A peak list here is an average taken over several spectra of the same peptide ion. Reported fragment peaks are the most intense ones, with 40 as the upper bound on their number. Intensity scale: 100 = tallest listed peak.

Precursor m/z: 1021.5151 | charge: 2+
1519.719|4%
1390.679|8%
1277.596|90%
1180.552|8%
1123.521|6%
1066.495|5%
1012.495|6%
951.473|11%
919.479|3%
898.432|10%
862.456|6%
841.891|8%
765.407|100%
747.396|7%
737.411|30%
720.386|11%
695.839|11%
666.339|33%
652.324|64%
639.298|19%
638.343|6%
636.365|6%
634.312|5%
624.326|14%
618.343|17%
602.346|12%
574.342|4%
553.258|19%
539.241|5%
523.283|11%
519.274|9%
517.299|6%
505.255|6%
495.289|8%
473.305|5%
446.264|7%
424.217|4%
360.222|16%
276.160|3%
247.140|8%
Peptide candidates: {"VFLYELPGGDGEFTAAVTR": "confident"}
Mods: none | Formula: C94H140N22O29 | Matched intensity: 86% | Order not shown by the fragments: V1-F2, G11-E12, A16-V17, T18-R19
Identified fragments: 276.160 is y2, 446.264 is y4, 517.299 is y5, 618.343 is y6, 951.473 is y9, 1066.495 is y10, 1123.521 is y11, 1180.552 is y12, 639.298 is y13^2, 1390.679 is y14, 695.839 is y14^2, 1519.719 is y15, 841.891 is y16^2, 898.432 is y17^2, 247.140 is b2, 360.222 is b3, 523.283 is b4, 652.324 is b5, 765.407 is b6, 862.456 is b7, 919.479 is b8, 1277.596 is b12, 553.258 is y11-H2O^2, 634.312 is b5-H2O, 747.396 is b6-H2O, 495.289 is a4, 624.326 is a5, 737.411 is a6, 1012.495 is precursor-H2O^2, 424.217 is int(FLY), 519.274 is int(LYEL)

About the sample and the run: The biological material was derived from Zea mays. Fragmentation | CID.